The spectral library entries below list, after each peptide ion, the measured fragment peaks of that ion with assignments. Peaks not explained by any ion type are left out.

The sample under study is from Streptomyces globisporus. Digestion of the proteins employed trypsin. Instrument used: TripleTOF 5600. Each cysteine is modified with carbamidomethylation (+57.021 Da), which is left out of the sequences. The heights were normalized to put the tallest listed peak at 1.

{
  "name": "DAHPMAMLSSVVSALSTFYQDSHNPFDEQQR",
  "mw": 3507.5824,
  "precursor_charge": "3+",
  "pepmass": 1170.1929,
  "mzs": [72.083,86.097,110.072,120.080,175.118,235.118,306.116,324.127,403.179,431.173,431.242,560.278,623.264,754.295,799.403,867.381,902.414,919.412,954.411,1023.434,1033.483,1041.442,1122.499,1140.529,1239.532,1239.593,1257.551,1372.587,1379.617,2590.152,2642.183],
  "intensities": [0.09,0.19,1.00,0.15,0.14,0.16,0.24,0.88,0.09,0.18,0.11,0.49,0.27,0.23,0.08,0.22,0.10,0.86,0.09,0.18,0.22,0.11,0.13,0.11,0.11,0.15,0.14,0.16,0.09,0.12,0.10],
  "ion": ["immonium V","immonium L/I","immonium H","immonium F","y1","int(HP)","b3-H2O","b3","b4-H2O","int(PMAM)","y3","y4","b6","b7","b16++","b8","y7-NH3","y7","b9","b10-H2O","y8","b10","b11-H2O","b11","y10-H2O","b12","y10","y11","b14-H2O","b24","y23"]
}
ID confidence: almost certain

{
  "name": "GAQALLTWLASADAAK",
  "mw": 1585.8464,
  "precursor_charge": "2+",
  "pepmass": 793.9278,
  "mzs": [84.044,84.081,86.097,101.072,257.120,289.185,328.165,441.239,562.280,633.325,655.375,746.398,932.490,1033.536,1146.619,1259.709],
  "intensities": [0.21,0.25,1.00,0.73,0.70,0.19,0.61,0.48,0.20,0.42,0.16,0.28,0.29,0.40,0.62,0.30],
  "ion": ["immonium Q-NH3","immonium K-NH3","immonium L/I","a2","b3","y3","b4","b5","y6","y7","b7","y8","y9","y10","y11","y12"]
}
ID confidence: almost certain

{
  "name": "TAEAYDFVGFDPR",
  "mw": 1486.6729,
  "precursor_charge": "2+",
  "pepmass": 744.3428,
  "mzs": [72.083,102.055,136.078,145.099,155.084,173.094,175.120,272.173,279.100,302.135,373.173,426.166,518.227,591.284,690.357,837.420,952.453,1115.516,1186.553,1315.596],
  "intensities": [0.03,0.02,0.10,0.25,0.03,0.34,0.15,1.00,0.02,0.16,0.08,0.02,0.02,0.11,0.03,0.03,0.04,0.06,0.03,0.02],
  "ion": ["immonium V","immonium E","immonium Y","a2","b2-H2O","b2","y1","y2","int(YD)","b3","b4","int(YDF)","b5-H2O","y5","y6","y7","y8","y9","y10","y11"]
}
ID confidence: almost certain